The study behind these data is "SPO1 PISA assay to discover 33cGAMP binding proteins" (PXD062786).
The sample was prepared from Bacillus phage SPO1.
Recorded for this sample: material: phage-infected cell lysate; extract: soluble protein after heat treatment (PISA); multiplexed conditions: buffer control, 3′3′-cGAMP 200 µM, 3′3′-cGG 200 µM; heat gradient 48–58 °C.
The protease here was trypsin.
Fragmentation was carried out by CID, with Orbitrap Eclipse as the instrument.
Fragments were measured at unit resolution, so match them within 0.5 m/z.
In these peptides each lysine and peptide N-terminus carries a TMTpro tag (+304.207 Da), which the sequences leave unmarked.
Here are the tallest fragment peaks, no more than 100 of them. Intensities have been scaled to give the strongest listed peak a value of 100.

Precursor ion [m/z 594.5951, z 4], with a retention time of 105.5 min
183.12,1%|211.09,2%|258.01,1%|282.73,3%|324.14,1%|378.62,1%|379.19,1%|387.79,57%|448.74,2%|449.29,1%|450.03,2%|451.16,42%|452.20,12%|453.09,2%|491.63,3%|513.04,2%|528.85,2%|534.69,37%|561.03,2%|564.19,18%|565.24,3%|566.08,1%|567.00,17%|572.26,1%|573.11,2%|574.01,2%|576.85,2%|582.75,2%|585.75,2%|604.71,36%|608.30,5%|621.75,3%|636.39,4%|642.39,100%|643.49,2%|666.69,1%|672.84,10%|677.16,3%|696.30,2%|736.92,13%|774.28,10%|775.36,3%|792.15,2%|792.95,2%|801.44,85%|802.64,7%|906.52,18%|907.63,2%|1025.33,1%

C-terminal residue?
The residue is lysine (K).

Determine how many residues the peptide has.
12 residues long.

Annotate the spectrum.
451.16 = y1 +K, 564.19 = y2 +L, 282.73 = y2²⁺, 677.16 = y3 +L, 774.28 = y4 +P, 387.79 = y4²⁺, 608.30 = b5²⁺, 672.84 = b6²⁺ +E, 736.92 = b7²⁺ +Q, 801.44 = b8²⁺ +E, 906.52 = b10²⁺ +PL, 792.15 = b8-H2O²⁺, 452.20 = y1 iso1, 565.24 = y2 iso1, 775.36 = y4 iso1

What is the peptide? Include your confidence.
KYEDAEQEPLLK
Estimated probability: 0.99

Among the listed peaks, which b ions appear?
b5, b6, b7, b8 and b10.

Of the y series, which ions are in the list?
y1, y2, y3 and y4.

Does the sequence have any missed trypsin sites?
The enzyme failed to cut after K1, giving a count of 1.

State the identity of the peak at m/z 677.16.
The peak at m/z 677.16 comes from y3, that is, the last 3 residues (LLK), charge 1+.